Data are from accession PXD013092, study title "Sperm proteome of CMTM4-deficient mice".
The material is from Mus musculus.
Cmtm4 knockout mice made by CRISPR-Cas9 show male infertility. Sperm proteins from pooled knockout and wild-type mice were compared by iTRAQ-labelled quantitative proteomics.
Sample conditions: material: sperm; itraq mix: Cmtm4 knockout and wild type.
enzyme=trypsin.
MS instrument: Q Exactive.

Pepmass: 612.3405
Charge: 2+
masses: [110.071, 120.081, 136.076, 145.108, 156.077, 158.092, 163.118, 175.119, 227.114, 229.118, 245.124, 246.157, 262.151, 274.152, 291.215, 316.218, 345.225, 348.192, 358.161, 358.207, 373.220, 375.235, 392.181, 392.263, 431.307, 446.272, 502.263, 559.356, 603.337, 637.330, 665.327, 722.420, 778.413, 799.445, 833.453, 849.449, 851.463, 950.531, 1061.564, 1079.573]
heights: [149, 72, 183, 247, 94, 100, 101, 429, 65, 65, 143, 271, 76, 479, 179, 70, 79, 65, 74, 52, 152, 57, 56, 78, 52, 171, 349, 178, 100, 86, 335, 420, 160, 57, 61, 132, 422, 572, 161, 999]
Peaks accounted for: y1 at 175.119, y2 at 262.151, y3 at 375.235, y4 at 446.272, y5 at 559.356, y6 at 722.420, y7 at 851.463, y8 at 950.531, b1 at 274.152, b2 at 373.220, b3 at 502.263, b4 at 665.327, b5 at 778.413, b6 at 849.449, y1-NH3 at 158.092, y2-NH3 at 245.124, y3-NH3 at 358.207, y7-H2O at 833.453, a1 at 246.157, a2 at 345.225, a4 at 637.330, precursor-H2O^2 at 603.337, int(VE) at 229.118, int(YIA) at 348.192, int(VEY) at 392.181, imm. Y at 136.076, intact tag at 145.108
Candidate: [+144.1021]-EVEYIALSR
Estimated confidence: very high
Modified residues: an iTRAQ 4-plex tag on the N-terminus
Theoretical neutral mass: 1222.6679 Da
Mass error: -1.2 ppm
Share of listed intensity explained: 72%
Protein: von Willebrand factor A domain-containing protein 8 (Vwa8, Q8CC88)
Location: 129-137
Protein's organism: Mus musculus
Order taken from the database: none